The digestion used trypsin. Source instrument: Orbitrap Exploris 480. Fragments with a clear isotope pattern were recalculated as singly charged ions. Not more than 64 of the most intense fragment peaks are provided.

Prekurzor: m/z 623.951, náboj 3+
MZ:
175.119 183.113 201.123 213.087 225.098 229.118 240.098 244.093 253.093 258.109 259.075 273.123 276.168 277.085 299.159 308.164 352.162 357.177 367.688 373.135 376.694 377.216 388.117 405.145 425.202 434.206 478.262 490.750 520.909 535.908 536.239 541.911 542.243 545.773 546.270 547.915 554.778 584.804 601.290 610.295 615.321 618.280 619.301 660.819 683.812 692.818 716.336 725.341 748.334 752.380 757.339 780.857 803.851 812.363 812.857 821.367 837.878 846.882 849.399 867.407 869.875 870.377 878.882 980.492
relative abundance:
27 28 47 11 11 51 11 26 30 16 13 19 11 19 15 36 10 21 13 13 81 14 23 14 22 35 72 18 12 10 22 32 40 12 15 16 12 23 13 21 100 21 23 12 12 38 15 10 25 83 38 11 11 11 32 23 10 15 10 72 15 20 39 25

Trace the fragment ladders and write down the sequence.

The neutral mass calculated from the precursor m/z 623.951 and charge 3+ is 1868.831 Da.

The y series goes from the C-terminus, and its starting value is water plus a proton (19.018):
y1 175.119: +156.101 = R
y2 276.168: +101.049 = T
y3 377.216: +101.048 = T
y4 478.262: +101.046 = T
y5 615.321: +137.059 = H
y6 752.380: +137.059 = H
y7 867.407: +115.027 = tentatively D
y8 980.492: +113.085 = L/I
MH+ - last y ion: 889.35 = a gap, not read here

b series from the N-terminal end, starting value H+ (1.007):
b2 229.118: +228.111 = maybe D + L/I, or E + V, or M + P; order not shown
b3 357.177: +128.059 = Q

From b 357.177, y 980.492 and the neutral mass: 533.18 = a gap, not read here

So far the sequence reads [228.111]Q[533.18]L[115.027]HHTTTR, with masses in place of the unread parts. L stands for leucine or isoleucine, which have the same mass.

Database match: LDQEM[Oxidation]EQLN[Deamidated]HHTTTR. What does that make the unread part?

228.111 = LD (calculated 228.111)
533.18 = EM[Oxidation]EQ (calculated 533.179)
115.027 = N[Deamidated] (calculated 115.027)
The whole peptide comes to 1868.832 Da, against 1868.831 measured.

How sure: 99%
Matched peaks: y5+ at 615.321, y6+ at 752.380, y6++ at 376.694, y4+ at 478.262, y7+ at 867.407, b2+ at 229.118, a2+ at 201.123, y14++ at 878.882, y12++ at 757.339, y11++ at 692.818, y5++ at 308.164, y7++ at 434.206, y13-NH3++ at 812.857, int N[Deamidated]H at 253.093, y1+ at 175.119, int DQ at 244.093, y12-H2O++ at 748.334, y8+ at 980.492, y13++ at 821.367, y10++ at 619.301, y7-H2O++ at 425.202, b3+ at 357.177, precursor-NH3+++ at 618.280, y10-H2O++ at 610.295, y14-NH3++ at 870.377, int EM[Oxidation] at 277.085, y8++ at 490.750, int QE at 258.109, y13+++ at 547.915, y14-CH4SO++ at 846.882, y5-H2O++ at 299.159, y9-NH3++ at 546.270, y14-H2O++ at 869.875, int QEM[Oxidation] at 405.145, y3+ at 377.216, int DQE at 373.135, int EM[Oxidation]-H2O at 259.075, y6-H2O++ at 367.688, y9++ at 554.778, y11-CH4SO++ at 660.819, y11-H2O++ at 683.812, y9-H2O++ at 545.773, int QE-H2O at 240.098, y13-H2O++ at 812.363, y2+ at 276.168, int N[Deamidated]H-CO at 225.098, y12-CH4SO++ at 725.341, y7-H2O+ at 849.399